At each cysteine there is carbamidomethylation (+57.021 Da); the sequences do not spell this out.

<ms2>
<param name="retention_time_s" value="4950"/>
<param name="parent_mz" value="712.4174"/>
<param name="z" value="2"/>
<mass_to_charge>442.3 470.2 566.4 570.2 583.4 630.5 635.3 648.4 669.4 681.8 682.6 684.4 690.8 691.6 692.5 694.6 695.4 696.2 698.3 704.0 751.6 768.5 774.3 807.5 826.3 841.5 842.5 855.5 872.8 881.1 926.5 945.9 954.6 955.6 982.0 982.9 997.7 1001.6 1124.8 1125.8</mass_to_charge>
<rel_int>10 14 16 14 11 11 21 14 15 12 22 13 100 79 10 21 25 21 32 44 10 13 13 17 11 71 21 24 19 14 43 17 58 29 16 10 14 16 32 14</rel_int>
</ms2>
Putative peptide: no confident match

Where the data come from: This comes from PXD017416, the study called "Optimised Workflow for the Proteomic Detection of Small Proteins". The sample was taken from Bacillus subtilis subsp. subtilis str. 168. Sample conditions: strain: 168 trp+; material: cells; extract: Lys-C digest; method: LTQ Orbitrap Elite, CID. Which fragmentation method? CID. Low-resolution MS/MS; allow 0.5 m/z on fragment masses.